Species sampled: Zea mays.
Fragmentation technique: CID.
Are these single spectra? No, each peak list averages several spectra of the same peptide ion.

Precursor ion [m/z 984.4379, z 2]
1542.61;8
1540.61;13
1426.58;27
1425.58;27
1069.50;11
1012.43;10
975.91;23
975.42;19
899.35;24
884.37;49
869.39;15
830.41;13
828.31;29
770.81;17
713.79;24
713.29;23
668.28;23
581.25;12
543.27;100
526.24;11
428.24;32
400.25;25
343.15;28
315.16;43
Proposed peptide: TVNIDPNDSLAC(cam)SSTMDK
P(correct): 99%
Theoretical neutral mass: 1966.8612 Da; Share of listed intensity explained: 97%; Bond coverage: 10 of 17; Stretches of unproven order: T1-V2, P6-D8, S14-K18
Peak assignments:
1542.61;8 none
1540.61;13 y14
1426.58;27 y13 M+1
1425.58;27 y13
1069.50;11 b10
1012.43;10 y9
975.91;23 parent-NH3 2+
975.42;19 parent-H2O 2+
899.35;24 y8
884.37;49 y16 2+
869.39;15 b8
830.41;13 none
828.31;29 y7
770.81;17 y14 2+
713.79;24 y13 2+ M+1
713.29;23 y13 2+
668.28;23 y6
581.25;12 y5
543.27;100 b5
526.24;11 b5-NH3
428.24;32 b4
400.25;25 a4
343.15;28 int(NID)
315.16;43 b3